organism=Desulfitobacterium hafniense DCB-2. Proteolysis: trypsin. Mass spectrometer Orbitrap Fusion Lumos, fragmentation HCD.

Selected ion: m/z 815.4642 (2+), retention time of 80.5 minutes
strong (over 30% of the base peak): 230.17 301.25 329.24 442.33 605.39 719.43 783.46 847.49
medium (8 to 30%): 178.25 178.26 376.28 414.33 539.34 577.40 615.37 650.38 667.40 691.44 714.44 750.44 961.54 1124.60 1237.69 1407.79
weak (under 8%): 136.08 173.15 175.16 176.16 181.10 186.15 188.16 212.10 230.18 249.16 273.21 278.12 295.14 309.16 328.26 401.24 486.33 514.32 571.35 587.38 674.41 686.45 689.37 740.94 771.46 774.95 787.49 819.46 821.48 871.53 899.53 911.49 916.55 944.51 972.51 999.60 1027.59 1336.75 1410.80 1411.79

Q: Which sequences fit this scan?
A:
1. (tmt)-VIYNPM(ox)QYK(tmt)	firm, 99%

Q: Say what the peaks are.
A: 136.08 [imm. Y]; 212.10 [int NP]; 230.17 [intact tag]; 278.12 [int YN]; 301.25 [a1]; 329.24 [b1]; 376.28 [y1]; 414.33 [a2]; 442.33 [b2]; 539.34 [y2]; 577.40 [a3]; 587.38 [b3-H2O]; 605.39 [b3]; 650.38 [y3-NH3]; 667.40 [y3]; 691.44 [a4]; 719.43 [b4]; 750.44 [y4-CH4SO]; 783.46 [precursor-CH4SO 2+]; 847.49 [y5-CH4SO]; 899.53 [b6-CH4SO]; 911.49 [y5]; 961.54 [y6-CH4SO]; 1027.59 [b7-CH4SO]; 1124.60 [y7-CH4SO]; 1237.69 [y8-CH4SO]

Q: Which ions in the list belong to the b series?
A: b1, b2, b3 and b4.

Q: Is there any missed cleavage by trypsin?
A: Missed sites: 0.

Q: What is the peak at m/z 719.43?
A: Identity of m/z 719.43: b4 - the first 4 residues (VIYN), charge 1+.

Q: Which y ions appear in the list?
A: y1, y2, y3 and y5.